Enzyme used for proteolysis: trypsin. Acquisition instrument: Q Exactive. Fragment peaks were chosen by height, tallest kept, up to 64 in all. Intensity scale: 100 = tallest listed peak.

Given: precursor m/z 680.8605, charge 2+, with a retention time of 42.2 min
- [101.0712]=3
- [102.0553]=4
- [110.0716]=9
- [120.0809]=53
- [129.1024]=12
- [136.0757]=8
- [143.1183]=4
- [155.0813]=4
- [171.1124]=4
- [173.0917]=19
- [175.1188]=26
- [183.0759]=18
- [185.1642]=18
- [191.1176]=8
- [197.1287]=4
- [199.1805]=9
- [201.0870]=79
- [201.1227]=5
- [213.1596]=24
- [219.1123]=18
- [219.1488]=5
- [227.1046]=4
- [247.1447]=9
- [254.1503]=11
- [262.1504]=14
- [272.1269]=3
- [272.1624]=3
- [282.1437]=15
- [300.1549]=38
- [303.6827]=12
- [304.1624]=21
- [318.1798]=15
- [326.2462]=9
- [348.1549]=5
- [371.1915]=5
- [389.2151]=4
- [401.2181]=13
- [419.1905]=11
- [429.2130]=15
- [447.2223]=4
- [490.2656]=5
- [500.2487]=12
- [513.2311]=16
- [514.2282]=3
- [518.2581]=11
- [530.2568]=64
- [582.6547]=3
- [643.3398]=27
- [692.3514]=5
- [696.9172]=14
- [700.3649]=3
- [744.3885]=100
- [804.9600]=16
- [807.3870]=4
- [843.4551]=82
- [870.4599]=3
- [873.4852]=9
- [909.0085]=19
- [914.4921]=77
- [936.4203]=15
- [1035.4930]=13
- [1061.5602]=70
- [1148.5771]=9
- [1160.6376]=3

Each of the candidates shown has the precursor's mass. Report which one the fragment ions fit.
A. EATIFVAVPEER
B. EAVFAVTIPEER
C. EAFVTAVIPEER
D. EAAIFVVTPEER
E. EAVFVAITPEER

B, i.e. EAVFAVTIPEER.

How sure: 99%
Labelled peaks: {"102.0553": "a1+", "120.0809": "imm. F", "143.1183": "int AV-CO", "171.1124": "int AV", "173.0917": "a2+", "175.1188": "y1+", "183.0759": "b2-H2O+", "191.1176": "int FA-CO", "201.0870": "b2+", "201.1227": "int VT", "219.1123": "int FA", "219.1488": "int VF-CO", "227.1046": "int PE", "247.1447": "int VF", "272.1624": "a3+", "282.1437": "b3-H2O+", "300.1549": "b3+", "304.1624": "y2+", "318.1798": "int AVF", "389.2151": "int AVFA", "429.2130": "b4-H2O+", "447.2223": "b4+", "490.2656": "a5+", "500.2487": "b5-H2O+", "513.2311": "y4-NH3+", "518.2581": "b5+", "530.2568": "y4+", "643.3398": "y5+", "700.3649": "b7-H2O+", "744.3885": "y6+", "843.4551": "y7+", "914.4921": "y8+", "1061.5602": "y9+", "1160.6376": "y10+"}
Apparently also in the isolation window: VLLVEDLTTDSR (2+, m/z 680.87): b2+ 213.1596, y2+ 262.1504, b3+ 326.2462, y6+ 692.3514, y7+ 807.3870, y8+ 936.4203, y9+ 1035.4930, y10+ 1148.5771